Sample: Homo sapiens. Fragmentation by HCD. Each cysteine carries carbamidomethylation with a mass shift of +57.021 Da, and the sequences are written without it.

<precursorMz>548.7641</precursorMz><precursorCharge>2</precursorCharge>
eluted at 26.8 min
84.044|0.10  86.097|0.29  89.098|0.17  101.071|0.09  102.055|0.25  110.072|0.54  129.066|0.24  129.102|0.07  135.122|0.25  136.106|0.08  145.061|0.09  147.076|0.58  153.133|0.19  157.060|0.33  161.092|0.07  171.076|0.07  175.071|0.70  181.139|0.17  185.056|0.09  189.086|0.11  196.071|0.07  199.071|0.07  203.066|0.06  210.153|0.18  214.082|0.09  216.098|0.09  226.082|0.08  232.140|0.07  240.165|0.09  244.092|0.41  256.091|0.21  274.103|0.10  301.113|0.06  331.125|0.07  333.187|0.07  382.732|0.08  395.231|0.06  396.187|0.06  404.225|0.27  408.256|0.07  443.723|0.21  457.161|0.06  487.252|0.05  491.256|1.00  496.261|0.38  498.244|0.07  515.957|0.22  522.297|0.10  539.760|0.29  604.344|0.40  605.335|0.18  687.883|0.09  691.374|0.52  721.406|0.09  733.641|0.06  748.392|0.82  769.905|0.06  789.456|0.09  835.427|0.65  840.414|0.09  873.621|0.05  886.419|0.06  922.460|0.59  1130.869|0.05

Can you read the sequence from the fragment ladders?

For precursor m/z 548.7641 and charge 2+: neutral mass 1095.514 Da.

We read the y series from the C-terminus, starting from water plus a proton (19.018):
y2 232.140: +213.122 = perhaps G + R, or N + V (order unknown)
y3 333.187: +101.047 = T
y4 404.225: +71.038 = A
y5 491.256: +87.031 = S
y6 604.344: +113.088 = L/I
y7 691.374: +87.030 = S
y8 748.392: +57.018 = G
y9 835.427: +87.035 = S
y10 922.460: +87.033 = S
Gap between the last y ion and the whole peptide (MH+): 174.06 = a gap consistent with S + S

Together the steps give (174.06 Da)SSGSLSAT(213.122 Da), with each open stretch written as its mass. L is written for L/I.

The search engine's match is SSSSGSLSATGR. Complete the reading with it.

SS accounts for the 174.06 gap (calc. 174.064).
GR accounts for the 213.122 gap (calc. 213.123).
Peptide mass: 1095.516 Da (calculated).

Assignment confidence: 99%
Marked peaks:
86.10	imm L/I
145.06	internal SG
147.08	a2
157.06	b2-H2O
175.07	b2
232.14	y2
244.09	b3-H2O
331.13	b4-H2O
333.19	y3
404.23	y4
491.26	y5
539.76	parent-H2O(2+)
604.34	y6
691.37	y7
748.39	y8
835.43	y9
922.46	y10